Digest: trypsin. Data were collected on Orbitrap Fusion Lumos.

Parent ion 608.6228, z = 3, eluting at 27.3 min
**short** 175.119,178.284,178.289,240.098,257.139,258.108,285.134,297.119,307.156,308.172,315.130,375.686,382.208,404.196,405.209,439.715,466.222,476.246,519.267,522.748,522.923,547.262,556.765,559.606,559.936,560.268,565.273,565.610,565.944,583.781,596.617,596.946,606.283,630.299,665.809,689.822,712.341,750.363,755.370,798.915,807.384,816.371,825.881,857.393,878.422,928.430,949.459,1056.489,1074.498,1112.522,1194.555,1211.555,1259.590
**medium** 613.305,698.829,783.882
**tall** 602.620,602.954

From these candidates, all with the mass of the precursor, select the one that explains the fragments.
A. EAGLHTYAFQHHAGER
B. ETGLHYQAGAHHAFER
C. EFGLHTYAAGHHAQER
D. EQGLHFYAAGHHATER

Option D. Number of matched b and y ions: 3 for A, 2 for B, 1 for C and 26 for D.

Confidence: 0.99
Annotated peaks: parent-H2O+++ M+1 602.954 | parent-H2O+++ 602.620 | y5 613.305 | y12++ 698.829 | y14++ 783.882 | y4 476.246 | y5++ 307.156 | y11++ 630.299 | y10++ 556.765 | y10 1112.522 | y14+++ 522.923 | y6++ 375.686 | b3-H2O 297.119 | y1 175.119 | b2-H2O 240.098 | b10 1074.498 | b3 315.130 | y15+++ M+1 565.944 | y7 807.384 | b2 258.108 | y8 878.422 | y3 405.209 | b5-H2O 547.262 | b10-H2O 1056.489 | int. HF 285.134 | y15+++ 565.610 | y9 949.459 | y11 1259.590 | b8-H2O 928.430 | b11 1211.555 | b15-H2O++ 816.371 | b11++ 606.283 | y7++ 404.196 | b6 712.341 | int. GLH 308.172 | y13++ 755.370 | y8++ 439.715 | b7-H2O 857.393 | b5 565.273 | y6 750.363 | y12-H2O++ 689.822 | b12-H2O++ 665.809 | int. HF-CO 257.139